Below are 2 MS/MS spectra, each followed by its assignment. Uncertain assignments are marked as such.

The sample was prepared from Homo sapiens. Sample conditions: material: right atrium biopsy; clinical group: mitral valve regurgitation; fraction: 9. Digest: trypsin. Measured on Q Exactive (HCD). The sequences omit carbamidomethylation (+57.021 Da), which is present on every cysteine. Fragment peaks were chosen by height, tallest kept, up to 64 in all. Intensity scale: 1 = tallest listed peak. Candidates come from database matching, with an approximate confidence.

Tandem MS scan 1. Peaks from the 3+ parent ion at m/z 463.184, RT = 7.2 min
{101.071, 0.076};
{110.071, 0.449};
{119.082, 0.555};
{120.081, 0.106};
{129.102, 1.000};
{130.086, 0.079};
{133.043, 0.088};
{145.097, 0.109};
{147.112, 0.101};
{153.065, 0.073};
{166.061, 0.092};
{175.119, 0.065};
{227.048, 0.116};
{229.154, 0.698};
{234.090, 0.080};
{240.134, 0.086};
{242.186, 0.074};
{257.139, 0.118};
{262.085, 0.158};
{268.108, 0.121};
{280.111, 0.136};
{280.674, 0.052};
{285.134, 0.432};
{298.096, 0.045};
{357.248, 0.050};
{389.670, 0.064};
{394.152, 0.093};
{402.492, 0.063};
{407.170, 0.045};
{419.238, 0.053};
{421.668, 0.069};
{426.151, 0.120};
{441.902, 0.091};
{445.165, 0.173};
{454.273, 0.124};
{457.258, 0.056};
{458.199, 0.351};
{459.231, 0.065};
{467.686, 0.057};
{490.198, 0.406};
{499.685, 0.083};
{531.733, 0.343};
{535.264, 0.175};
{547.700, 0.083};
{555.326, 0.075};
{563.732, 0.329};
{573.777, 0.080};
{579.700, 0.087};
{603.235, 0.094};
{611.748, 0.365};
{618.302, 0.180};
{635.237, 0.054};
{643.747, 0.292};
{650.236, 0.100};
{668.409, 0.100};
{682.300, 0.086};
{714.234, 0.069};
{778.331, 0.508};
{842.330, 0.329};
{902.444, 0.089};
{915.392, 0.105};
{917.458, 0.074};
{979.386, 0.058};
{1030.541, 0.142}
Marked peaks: [(147.112, "y1 +K"), (535.264, "y4 +ACR[Deamidated]"), (682.300, "y5 +M[Oxidation]"), (842.330, "y6 +C"), (421.668, "y6²⁺"), (979.386, "y7 +H"), (490.198, "y7²⁺"), (563.732, "y8²⁺ +F"), (643.747, "y9²⁺ +C"), (262.085, "b2 +TC"), (129.102, "y1-H2O"), (130.086, "y1-NH3"), (618.302, "y5-CH4SO"), (778.331, "y6-CH4SO"), (389.670, "y6-CH4SO²⁺"), (915.392, "y7-CH4SO"), (458.199, "y7-CH4SO²⁺"), (531.733, "y8-CH4SO²⁺"), (611.748, "y9-CH4SO²⁺"), (635.237, "y9-NH3²⁺"), (234.090, "a2"), (445.165, "internal-CFH"), (110.071, "imm. H"), (120.081, "imm. F"), (133.043, "imm. C(cam)")]
Sequences that fit:
1) TCFHCM[Oxidation]ACR[Deamidated]K - weak
Measured neutral mass: 1386.530 Da

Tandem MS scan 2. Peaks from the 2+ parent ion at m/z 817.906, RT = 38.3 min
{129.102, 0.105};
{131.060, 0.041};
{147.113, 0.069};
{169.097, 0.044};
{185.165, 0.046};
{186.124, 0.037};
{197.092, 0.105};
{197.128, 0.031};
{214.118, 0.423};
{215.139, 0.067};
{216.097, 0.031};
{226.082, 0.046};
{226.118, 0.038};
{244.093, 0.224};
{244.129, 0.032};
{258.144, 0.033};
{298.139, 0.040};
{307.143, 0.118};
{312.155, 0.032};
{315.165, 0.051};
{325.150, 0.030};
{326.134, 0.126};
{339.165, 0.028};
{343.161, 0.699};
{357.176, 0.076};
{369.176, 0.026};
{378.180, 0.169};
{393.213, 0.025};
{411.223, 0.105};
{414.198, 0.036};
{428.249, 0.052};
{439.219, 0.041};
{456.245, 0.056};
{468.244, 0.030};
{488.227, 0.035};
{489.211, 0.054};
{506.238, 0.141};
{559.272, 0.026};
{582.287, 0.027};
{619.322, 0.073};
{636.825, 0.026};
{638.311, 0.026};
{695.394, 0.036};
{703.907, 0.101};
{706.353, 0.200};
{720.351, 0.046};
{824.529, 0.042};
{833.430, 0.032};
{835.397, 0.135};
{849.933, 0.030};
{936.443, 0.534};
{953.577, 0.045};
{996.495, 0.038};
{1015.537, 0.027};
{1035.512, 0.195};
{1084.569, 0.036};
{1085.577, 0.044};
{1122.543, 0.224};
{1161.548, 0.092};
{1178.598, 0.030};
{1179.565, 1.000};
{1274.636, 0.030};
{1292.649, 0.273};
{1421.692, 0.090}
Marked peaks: [(147.113, "y1 +K"), (307.143, "y2 +C"), (378.180, "y3 +A"), (506.238, "y4 +Q"), (619.322, "y5 +L"), (706.353, "y6 +S"), (835.397, "y7 +E"), (936.443, "y8 +T"), (1035.512, "y9 +V"), (1122.543, "y10 +S"), (1179.565, "y11 +G"), (1292.649, "y12 +I"), (1421.692, "y13 +Q[Deamidated]"), (214.118, "b2 +VN"), (343.161, "b3 +Q[Deamidated]"), (456.245, "b4 +I"), (129.102, "y1-H2O"), (488.227, "y4-H2O"), (489.211, "y4-NH3"), (1161.548, "y11-H2O"), (1274.636, "y12-H2O"), (638.311, "y12-NH3²⁺"), (197.092, "b2-NH3"), (325.150, "b3-H2O"), (326.134, "b3-NH3"), (439.219, "b4-NH3"), (582.287, "b6-H2O"), (186.124, "a2"), (315.165, "a3"), (428.249, "a4"), (216.097, "internal-NQ[Deamidated]-CO"), (226.118, "internal-GSV-H2O"), (244.093, "internal-NQ[Deamidated]"), (244.129, "internal-GSV"), (258.144, "internal-IGS"), (357.176, "internal-NQ[Deamidated]I"), (414.198, "internal-NQ[Deamidated]IG")]
Sequences that fit:
1) VNQ[Deamidated]IGSVTESLQACK - moderate
2) VNQ[Deamidated]IGSVTESIQACK - very weak
Measured neutral mass: 1633.797 Da